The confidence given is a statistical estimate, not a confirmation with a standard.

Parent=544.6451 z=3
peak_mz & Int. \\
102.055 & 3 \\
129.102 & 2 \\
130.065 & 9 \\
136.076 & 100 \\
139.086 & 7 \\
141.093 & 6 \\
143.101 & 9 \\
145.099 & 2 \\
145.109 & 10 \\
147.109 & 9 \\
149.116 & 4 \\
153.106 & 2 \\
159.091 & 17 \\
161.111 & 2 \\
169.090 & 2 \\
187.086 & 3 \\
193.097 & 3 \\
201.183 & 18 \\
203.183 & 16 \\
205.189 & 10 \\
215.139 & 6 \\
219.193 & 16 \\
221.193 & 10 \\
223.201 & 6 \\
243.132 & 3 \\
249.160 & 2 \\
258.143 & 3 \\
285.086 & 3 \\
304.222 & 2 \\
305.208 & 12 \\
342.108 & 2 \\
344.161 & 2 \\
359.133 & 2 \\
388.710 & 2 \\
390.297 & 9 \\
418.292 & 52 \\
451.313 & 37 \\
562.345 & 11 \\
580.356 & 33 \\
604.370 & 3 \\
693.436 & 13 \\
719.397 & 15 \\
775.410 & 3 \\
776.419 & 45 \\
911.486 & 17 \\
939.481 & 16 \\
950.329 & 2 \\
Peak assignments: immonium E at 102.055; immonium Y at 136.076; immonium W at 159.091; LE-CO internal at 215.139; LE internal at 243.132; whole tag at 305.208; WDG internal at 359.133; a1 at 390.297; b1 at 418.292; y1 at 451.313; y2-H2O at 562.345; y2 at 580.356; b2 at 604.370; y3 at 693.436; b3 at 719.397; b4 at 776.419; a5 at 911.486; b5 at 939.481
Proposed peptides:
  [+304.2054]-LWDGYLEK[+304.2054], firm, 99%
Mods: an iTRAQ 8-plex tag on the N-terminus and an iTRAQ 8-plex tag on K8
Matched intensity: 70%
Protein's organism: Ctenopharyngodon idella
Order not shown by the fragments: none

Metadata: Proteolytic enzyme: trypsin. Instrument of acquisition: Q Exactive.